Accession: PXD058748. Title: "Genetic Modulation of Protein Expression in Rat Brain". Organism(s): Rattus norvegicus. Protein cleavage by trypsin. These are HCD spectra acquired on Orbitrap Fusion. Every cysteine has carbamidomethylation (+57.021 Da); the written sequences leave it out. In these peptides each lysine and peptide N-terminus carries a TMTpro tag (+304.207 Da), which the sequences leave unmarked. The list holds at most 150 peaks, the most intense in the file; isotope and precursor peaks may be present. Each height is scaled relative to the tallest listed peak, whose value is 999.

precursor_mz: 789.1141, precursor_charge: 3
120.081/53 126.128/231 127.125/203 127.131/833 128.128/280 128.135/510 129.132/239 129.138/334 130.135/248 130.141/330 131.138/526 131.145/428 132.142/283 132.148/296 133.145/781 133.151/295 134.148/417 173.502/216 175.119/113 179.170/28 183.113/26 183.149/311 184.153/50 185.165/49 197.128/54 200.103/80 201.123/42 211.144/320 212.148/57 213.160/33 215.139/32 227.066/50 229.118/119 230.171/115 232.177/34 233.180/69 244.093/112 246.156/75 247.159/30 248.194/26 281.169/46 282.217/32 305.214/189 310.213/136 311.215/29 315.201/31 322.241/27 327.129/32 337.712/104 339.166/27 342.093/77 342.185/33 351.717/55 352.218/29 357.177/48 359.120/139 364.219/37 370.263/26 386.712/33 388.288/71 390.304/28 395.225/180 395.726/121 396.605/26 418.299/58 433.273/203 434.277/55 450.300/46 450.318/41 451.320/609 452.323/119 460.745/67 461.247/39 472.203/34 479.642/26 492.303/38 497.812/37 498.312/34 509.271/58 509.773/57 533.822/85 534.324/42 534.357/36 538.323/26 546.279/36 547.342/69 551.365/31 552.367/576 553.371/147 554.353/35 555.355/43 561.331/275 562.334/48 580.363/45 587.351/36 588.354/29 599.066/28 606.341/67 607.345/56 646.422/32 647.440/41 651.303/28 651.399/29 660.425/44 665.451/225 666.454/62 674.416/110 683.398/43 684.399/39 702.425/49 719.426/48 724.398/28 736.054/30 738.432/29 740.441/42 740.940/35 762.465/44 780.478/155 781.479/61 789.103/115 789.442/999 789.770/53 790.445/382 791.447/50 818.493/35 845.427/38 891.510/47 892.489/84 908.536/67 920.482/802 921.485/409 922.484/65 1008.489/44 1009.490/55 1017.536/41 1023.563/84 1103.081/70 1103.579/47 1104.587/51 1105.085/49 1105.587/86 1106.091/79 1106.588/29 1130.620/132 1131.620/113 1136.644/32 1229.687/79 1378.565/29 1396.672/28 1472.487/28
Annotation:
- y(1)+, 451.320
- y(2)+, 552.367
- y(3)+, 665.451
- y(4)+, 780.478
- y(5)+, 908.536
- y(6)+, 1023.563
- y(7)+, 1136.644
- b(1)+, 433.273
- b(2)+, 561.331
- b(3)+, 674.416
- b(5)+, 920.482
- b(6)+, 1017.536
- b(7)+, 1130.620
- b(8)+, 1229.687
- y(2)-H2O+, 534.357
- y(3)-H2O+, 647.440
- y(4)-H2O+, 762.465
- y(5)-NH3+, 891.510
- a(3)+, 646.422
- a(5)+, 892.489
- int. PL-CO, 183.149
- int. LV-CO, 185.165
- int. LT-H2O, 197.128
- int. LD-CO, 201.123
- int. PL, 211.144
- int. LV, 213.160
- int. LT, 215.139
- int. LD, 229.118
- int. DQ, 244.093
- int. PLV, 310.213
- int. MPL, 342.185
- int. QLD, 357.177
- int. DQD, 359.120
- int. LDQD, 472.203
- int. PLVLD, 538.323
- tag ion, 305.214
- reporter ion, 126.128
- reporter ion, 127.125
- reporter ion, 127.131
- reporter ion, 128.128
- reporter ion, 128.135
- reporter ion, 129.132
- reporter ion, 129.138
- reporter ion, 130.135
- reporter ion, 130.141
- reporter ion, 131.138
- reporter ion, 131.145
- reporter ion, 132.142
- reporter ion, 132.148
- reporter ion, 133.145
- reporter ion, 133.151
- reporter ion, 134.148
- int. PL-CO M+1, 184.153
- int. PL M+1, 212.148
- int. PLV M+1, 311.215
- b(1)+ M+1, 434.277
- y(1)+ M+1, 452.323
- y(2)+ M+1, 553.371
- b(2)+ M+1, 562.334
- y(3)+ M+1, 666.454
- y(4)+ M+1, 781.479
- b(5)+ M+1, 921.485
- b(5)+ M+2, 922.484
- b(7)+ M+1, 1131.620
Peptide call: QQLDMPLVLDQDLTK
How sure: 99%
Elemental formula: C92[13C]14H179N21[15N]4O32S; Calculated mass: 2364.3220 Da; Share of listed intensity explained: 69%; Cleavages seen: 13 of 14; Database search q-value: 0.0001; Source protein: Olfactory marker protein (Omp, P08523); Location: 9-23; Taxon: Rattus norvegicus; Measured neutral mass: 2364.320 Da; Order not shown by the fragments: D4-M5